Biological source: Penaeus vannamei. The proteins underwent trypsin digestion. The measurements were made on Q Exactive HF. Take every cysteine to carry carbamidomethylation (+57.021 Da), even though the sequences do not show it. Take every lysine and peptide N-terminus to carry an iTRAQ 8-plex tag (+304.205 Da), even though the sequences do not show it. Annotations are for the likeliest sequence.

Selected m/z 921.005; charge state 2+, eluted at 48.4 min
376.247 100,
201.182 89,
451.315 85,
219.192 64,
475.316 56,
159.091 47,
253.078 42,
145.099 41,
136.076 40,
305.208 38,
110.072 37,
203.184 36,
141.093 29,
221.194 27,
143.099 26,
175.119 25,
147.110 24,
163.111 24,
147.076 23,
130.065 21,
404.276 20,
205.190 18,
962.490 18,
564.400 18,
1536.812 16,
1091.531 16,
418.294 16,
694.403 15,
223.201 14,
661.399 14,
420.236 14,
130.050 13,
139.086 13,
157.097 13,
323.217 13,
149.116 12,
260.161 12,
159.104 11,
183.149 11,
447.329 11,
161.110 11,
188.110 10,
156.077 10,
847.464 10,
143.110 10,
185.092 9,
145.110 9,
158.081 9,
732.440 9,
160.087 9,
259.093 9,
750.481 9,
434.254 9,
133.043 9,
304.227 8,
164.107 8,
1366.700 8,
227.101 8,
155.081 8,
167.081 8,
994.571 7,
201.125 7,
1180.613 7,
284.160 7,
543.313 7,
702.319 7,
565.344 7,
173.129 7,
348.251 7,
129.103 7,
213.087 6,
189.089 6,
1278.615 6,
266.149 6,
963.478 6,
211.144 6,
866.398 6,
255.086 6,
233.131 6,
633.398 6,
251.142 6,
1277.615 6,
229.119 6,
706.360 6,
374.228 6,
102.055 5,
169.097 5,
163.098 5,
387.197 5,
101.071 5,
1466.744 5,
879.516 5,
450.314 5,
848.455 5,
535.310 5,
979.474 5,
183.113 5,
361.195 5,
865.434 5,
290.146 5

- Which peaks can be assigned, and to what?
  451.315	y1 +K
564.400	y2 +L
750.481	y3 +W
879.516	y4 +E
994.571	y5 +D
1180.613	y7 +AD
1366.700	y8 +W
376.247	b1 +A
475.316	b2 +V
661.399	b3 +W
732.440	b4 +A
847.464	b5 +D
962.490	b6 +D
1091.531	b7 +E
1277.615	b8 +W
348.251	a1
447.329	a2
633.398	a3
102.055	imm(E)
159.091	imm(W)
1278.615	b8 M+1

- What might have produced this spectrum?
  AVWADDEWLK (99%)

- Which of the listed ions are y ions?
  y1, y2, y3, y4, y5, y7 and y8.

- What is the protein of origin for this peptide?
  Peptidyl-prolyl cis-trans isomerase E (C7M84_000672, A0A3R7N945), residues 94 to 103.

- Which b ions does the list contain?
  b1, b2, b3, b4, b5, b6, b7 and b8.